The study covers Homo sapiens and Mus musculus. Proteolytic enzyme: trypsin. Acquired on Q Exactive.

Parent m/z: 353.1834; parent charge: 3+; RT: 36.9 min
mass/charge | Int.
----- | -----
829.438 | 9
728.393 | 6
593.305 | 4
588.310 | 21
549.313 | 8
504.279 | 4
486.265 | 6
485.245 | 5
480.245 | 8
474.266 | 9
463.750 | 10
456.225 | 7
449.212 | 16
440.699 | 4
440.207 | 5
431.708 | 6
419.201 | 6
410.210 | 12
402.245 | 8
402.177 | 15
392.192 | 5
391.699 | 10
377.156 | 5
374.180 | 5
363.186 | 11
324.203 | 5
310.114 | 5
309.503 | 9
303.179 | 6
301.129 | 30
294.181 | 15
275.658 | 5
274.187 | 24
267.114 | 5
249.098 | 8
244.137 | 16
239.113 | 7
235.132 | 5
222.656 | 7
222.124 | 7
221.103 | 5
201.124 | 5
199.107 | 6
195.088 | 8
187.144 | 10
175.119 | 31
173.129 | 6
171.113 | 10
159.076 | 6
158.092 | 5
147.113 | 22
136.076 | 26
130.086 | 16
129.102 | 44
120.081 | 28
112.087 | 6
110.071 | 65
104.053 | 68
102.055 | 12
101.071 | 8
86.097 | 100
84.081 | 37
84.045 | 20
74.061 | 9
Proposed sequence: MPTLEHTTK
Probability correct: 99%
Modifications: none | Theoretical neutral mass: 1056.5274 Da | Mass error: +0.9 ppm | Explained intensity: 48% | Cleavages seen: 5 of 8 | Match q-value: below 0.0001 | Stretches of unproven order: L4-E5, H6-T8
What each peak is: imm. L/I (86.097) | imm. M (104.053) | imm. H (110.071) | y1-H2O (129.102) | imm. K-NH3 (84.081) | y1 (147.113) | imm. E-H2O (84.045) | y1-NH3 (130.086) | imm. E (102.055) | y8(2+) (463.750) | y1(2+) (74.061) | y7 (829.438) | y8(3+) (309.503) | b8(2+) (456.225) | y6 (728.393) | y4 (486.265)